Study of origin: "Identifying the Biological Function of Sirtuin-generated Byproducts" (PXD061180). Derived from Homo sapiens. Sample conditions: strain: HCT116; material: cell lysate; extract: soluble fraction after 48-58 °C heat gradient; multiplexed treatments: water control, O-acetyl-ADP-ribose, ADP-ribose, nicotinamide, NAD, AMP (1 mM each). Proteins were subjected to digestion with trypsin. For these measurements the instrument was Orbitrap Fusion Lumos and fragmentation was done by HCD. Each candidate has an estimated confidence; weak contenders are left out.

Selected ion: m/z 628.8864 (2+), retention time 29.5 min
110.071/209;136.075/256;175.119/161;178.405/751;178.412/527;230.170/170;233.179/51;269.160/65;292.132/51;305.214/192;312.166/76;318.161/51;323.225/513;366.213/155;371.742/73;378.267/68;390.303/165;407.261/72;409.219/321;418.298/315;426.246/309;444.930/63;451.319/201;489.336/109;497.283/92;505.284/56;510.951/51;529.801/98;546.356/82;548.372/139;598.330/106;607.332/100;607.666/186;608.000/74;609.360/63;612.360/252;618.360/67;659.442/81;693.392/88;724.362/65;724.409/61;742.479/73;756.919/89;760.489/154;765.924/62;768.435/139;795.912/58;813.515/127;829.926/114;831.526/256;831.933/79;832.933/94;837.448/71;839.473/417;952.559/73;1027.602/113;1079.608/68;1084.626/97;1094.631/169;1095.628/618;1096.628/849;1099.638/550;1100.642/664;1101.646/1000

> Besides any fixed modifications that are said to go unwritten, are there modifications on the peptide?
Yes. Reportable: a TMTpro tag on the N-terminus.

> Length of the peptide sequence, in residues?
Peptide length = 10 residues.

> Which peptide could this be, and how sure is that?
#1 (+304.21)-IAGLTAPPGR | near certain, 99%

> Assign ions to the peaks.
mz,ion
175.119,y1
426.246,y4
497.283,y5
598.330,y6
768.435,y8
839.473,y9
418.298,b1
489.336,b2
546.356,b3
659.442,b4
760.489,b5
831.526,b6
312.166,y3-NH3
409.219,y4-NH3
742.479,b5-H2O
813.515,b6-H2O
390.303,a1
305.214,tag ion

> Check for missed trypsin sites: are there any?
Zero.

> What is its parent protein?
Succinate--CoA ligase [ADP/GDP-forming] subunit alpha, mitochondrial (SUCLG1, P53597), residues 286 to 295.

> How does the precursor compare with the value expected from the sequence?
Using the theoretical m/z of 628.8859, one obtains an error of +0.7 ppm.

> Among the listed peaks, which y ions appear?
y1, y4, y5, y6, y8 and y9.